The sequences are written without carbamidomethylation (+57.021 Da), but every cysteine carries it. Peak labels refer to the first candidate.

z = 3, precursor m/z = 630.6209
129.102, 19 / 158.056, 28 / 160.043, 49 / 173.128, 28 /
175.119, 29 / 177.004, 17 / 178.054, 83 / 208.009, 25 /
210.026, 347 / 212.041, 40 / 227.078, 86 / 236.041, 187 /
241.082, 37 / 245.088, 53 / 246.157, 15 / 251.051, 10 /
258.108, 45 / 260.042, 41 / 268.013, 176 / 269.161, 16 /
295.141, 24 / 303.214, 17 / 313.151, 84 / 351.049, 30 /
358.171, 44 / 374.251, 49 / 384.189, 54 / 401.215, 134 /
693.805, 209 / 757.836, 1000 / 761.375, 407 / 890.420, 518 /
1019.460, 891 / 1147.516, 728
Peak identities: 129.102 -> y(1)-H2O+ | 158.056 -> b(1)+ | 227.078 -> b(2)-H2O+ | 245.088 -> b(2)+ | 258.108 -> internal-QE | 303.214 -> y(2)+ | 358.171 -> b(3)+ | 374.251 -> y(3)+ | 693.805 -> y(11)-H2O++ | 757.836 -> y(12)-H2O++ | 761.375 -> y(6)+ | 890.420 -> y(7)+ | 1019.460 -> y(8)+ | 1147.516 -> y(9)+
Candidate: (carb)-NSLQEQQEEEEEARK (prob. 90%)
PTMs: carbamylation on the N-terminus
Chemical formula: C74H120N24O34
Theoretical neutral mass: 1888.8399 Da
Precursor mass error: +0.5 ppm
Cleavages seen: 9 of 14
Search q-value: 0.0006
Protein: Myosin-10 (MYH10, P35580)
Species: Homo sapiens
Precursor neutral mass: 1888.841 Da

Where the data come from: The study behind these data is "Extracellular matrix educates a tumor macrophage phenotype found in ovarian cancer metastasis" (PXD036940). Organism: Homo sapiens. The sample: clinical group: ovarian cancer metastasis; extract: ECM enrichment, urea solubilization, trypsin digest. The peptides come from proteins digested with trypsin. These spectra were measured on Q Exactive.